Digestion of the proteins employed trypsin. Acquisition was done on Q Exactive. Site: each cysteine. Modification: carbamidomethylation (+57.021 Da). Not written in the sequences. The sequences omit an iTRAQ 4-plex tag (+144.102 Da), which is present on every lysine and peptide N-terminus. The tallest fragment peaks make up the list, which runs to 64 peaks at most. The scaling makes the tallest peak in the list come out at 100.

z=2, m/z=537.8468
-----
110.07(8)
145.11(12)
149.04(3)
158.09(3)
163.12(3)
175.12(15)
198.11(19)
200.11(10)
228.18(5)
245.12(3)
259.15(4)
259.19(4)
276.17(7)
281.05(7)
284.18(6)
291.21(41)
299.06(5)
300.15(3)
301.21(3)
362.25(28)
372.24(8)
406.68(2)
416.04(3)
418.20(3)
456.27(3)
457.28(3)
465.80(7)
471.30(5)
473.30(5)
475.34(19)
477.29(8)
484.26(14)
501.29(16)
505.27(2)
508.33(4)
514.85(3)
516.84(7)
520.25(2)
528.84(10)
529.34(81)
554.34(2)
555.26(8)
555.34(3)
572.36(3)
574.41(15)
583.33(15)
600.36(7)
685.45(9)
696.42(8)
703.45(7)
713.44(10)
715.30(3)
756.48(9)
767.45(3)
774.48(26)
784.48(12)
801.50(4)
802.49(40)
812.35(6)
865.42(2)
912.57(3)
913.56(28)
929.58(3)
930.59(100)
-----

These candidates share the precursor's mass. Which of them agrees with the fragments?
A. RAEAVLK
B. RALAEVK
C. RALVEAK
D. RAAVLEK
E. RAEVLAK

RAEVLAK, candidate E.

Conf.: 0.98
Marked peaks: 145.11 [intact tag], 291.21 [y1], 300.15 [int(AEV)], 301.21 [b1], 362.25 [y2], 473.30 [a3], 475.34 [y3], 484.26 [b3-NH3], 501.29 [b3], 528.84 [prec-H2O²⁺], 529.34 [prec-NH3²⁺], 572.36 [a4], 574.41 [y4], 583.33 [b4-NH3], 600.36 [b4], 685.45 [a5], 696.42 [b5-NH3], 703.45 [y5], 713.44 [b5], 756.48 [a6], 767.45 [b6-NH3], 774.48 [y6], 784.48 [b6]